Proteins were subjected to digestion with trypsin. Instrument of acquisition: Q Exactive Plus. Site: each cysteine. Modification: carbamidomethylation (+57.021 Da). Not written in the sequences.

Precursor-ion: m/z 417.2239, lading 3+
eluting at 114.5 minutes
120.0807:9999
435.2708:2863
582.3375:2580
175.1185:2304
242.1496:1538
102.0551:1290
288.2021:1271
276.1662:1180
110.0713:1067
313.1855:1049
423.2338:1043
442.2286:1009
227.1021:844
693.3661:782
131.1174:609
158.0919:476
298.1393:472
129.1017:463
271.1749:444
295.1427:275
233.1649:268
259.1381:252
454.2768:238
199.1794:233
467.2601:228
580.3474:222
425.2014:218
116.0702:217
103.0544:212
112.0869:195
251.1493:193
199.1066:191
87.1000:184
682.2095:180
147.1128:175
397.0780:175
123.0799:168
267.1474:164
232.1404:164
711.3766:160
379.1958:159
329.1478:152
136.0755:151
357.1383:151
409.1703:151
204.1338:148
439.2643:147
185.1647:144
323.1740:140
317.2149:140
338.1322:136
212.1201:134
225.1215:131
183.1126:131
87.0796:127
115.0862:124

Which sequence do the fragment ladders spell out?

In neutral form, the 3+ precursor at m/z 417.2239 has a mass of 1248.650 Da.

y ions in order from the C-terminus, measured from water plus a proton (19.018):
y1 175.1185: +156.1007 = R
y2 288.2021: +113.0836 = L/I
y3 435.2708: +147.0687 = F
y4 582.3375: +147.0667 = F
y5 711.3766: +129.0391 = E
Taking the last y ion from MH+ leaves 538.28 = a gap, not read here

Beginning at a proton (1.007), read the b ions from the N-terminus:
b2 242.1496: +241.1423 = maybe L/I + Q; order not shown
b3 313.1855: +71.0359 = A
b4 442.2286: +129.0431 = E

Joining the ladders at b 442.2286 and y 711.3766: 97.06 = P

Putting the steps together: [241.1423 Da]AEPEFFLR. This is not a full sequence. L stands for leucine or isoleucine, which have the same mass.

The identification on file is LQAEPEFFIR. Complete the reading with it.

241.1423 = LQ (calculated 241.143)
The whole peptide comes to 1248.650 Da, against 1248.650 measured.

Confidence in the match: firm, 99%
Assigned peaks:
Imm-E	102.0551
Imm-R-NH3	112.0869
Imm-F	120.0807
y1-NH3	158.0919
y1	175.1185
EP-CO internal	199.1066
b2-NH3	225.1215
EP internal	227.1021
b2	242.1496
FF-CO internal	267.1474
y2-NH3	271.1749
y2	288.2021
FF internal	295.1427
AEP internal	298.1393
b3	313.1855
b4-NH3	425.2014
y3	435.2708
b4	442.2286
y4	582.3375
y5-H2O	693.3661
y5	711.3766